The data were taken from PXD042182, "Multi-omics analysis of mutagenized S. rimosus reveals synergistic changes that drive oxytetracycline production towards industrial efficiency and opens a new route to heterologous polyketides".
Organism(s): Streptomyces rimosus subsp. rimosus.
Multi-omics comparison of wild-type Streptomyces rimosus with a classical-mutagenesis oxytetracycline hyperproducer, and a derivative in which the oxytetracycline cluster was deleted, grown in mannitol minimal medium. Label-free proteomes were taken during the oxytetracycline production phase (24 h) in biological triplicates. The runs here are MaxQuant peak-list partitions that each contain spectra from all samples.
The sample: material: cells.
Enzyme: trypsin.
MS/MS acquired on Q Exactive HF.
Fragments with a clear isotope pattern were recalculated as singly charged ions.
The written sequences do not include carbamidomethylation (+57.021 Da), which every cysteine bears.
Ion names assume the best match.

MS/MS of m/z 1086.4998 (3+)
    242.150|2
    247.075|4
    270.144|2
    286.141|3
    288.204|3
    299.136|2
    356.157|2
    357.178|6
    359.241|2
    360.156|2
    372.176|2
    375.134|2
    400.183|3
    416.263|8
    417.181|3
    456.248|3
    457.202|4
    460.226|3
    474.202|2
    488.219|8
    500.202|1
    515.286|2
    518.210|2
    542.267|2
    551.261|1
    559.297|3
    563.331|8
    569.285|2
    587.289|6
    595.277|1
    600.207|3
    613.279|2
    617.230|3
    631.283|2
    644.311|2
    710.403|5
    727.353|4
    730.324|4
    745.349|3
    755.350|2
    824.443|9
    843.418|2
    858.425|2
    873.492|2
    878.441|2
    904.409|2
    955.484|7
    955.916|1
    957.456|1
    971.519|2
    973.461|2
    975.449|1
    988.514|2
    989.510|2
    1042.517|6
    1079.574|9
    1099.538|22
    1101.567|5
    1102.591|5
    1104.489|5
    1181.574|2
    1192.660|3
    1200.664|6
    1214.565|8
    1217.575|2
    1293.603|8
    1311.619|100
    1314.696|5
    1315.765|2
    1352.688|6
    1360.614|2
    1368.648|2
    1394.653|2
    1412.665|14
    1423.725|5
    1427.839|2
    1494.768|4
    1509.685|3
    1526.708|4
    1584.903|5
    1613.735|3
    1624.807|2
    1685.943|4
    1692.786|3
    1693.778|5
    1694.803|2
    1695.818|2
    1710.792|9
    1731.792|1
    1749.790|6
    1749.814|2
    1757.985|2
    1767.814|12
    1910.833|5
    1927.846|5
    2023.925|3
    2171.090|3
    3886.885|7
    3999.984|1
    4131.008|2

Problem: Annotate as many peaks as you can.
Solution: 242.15 is LGA internal | 247.08 is b2 | 286.14 is DLG internal | 288.20 is y2 | 299.14 is PSN internal | 356.16 is GPSN internal | 357.18 is DLGA internal | 359.24 is y3 | 360.16 is b3 | 372.18 is EEI internal | 400.18 is PSNT internal | 416.26 is y4 | 417.18 is b4 | 460.23 is a5 | 488.22 is b5 | 563.33 is y5 | 587.29 is b6 | 644.31 is b7 | 710.40 is y6 | 745.35 is b8 | 755.35 is y14-NH3^2 | 824.44 is y7 | 955.48 is y8 | 955.92 is y18-NH3^2 | 975.45 is b10 | 1042.52 is y9 | 1099.54 is y10 | 1104.49 is b11 | 1214.57 is y11 | 1217.58 is b12 | 1293.60 is y12-H2O | 1311.62 is y12 | 1394.65 is y13-H2O | 1412.67 is y13 | 1509.69 is y14-NH3 | 1526.71 is y14 | 1613.74 is y15 | 1692.79 is y16-H2O | 1693.78 is y16-NH3 | 1710.79 is y16 | 1731.79 is b17 | 1749.79 is y17-H2O | 1767.81 is y17 | 1910.83 is y18-NH3 | 1927.85 is y18

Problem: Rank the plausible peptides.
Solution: MDLGAVGTTEEILCGPSNTPDGSMNFFGALR, 99%

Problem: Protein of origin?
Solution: Oxidoreductase (SRIMR7_22680, A0ABY3Z624), residues 316 to 346.

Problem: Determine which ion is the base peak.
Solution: The peak at m/z 1311.619 is y12: the last 12 residues (PDGSMNFFGALR), charge 1+.

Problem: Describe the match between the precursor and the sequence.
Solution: Theoretical m/z 1086.5019; mass error -1.9 ppm.